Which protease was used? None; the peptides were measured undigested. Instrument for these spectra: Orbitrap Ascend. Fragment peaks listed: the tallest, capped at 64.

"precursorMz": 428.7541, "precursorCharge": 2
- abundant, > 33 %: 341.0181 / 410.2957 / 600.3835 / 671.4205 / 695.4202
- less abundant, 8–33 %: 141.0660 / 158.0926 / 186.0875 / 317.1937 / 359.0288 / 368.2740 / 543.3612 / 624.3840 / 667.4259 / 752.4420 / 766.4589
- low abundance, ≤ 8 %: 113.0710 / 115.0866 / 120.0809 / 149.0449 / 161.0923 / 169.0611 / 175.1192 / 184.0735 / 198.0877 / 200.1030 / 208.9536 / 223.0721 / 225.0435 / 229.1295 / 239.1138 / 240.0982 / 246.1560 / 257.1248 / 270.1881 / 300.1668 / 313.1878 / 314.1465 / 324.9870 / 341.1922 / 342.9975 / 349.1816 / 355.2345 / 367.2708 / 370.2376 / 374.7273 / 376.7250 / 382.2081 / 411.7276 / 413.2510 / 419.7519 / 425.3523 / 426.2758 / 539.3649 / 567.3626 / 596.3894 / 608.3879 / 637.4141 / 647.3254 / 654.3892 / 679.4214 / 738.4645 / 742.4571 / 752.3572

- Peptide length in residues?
  The peptide is 9 residues long.

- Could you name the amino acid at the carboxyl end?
  R (arginine).

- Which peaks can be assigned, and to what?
  y1 +R = 175.1192, y2 +A = 246.1560, y3 +A = 317.1937, y5 +LL = 543.3612, y6 +G = 600.3835, y7 +A = 671.4205, y8 +A = 742.4571, b2 +NA = 186.0875, b3 +A = 257.1248, b4 +G = 314.1465, y3-NH3 = 300.1668, y4-NH3 = 413.2510, y7-NH3 = 654.3892, b2-NH3 = 169.0611, b3-H2O = 239.1138, b3-NH3 = 240.0982, a2 = 158.0926, a3 = 229.1295, parent-H2O(2+) = 419.7519, int AAG = 200.1030, int AAGL = 313.1878, int AGLL = 355.2345

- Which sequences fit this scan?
  NAAGLLAAR
Conf.: firm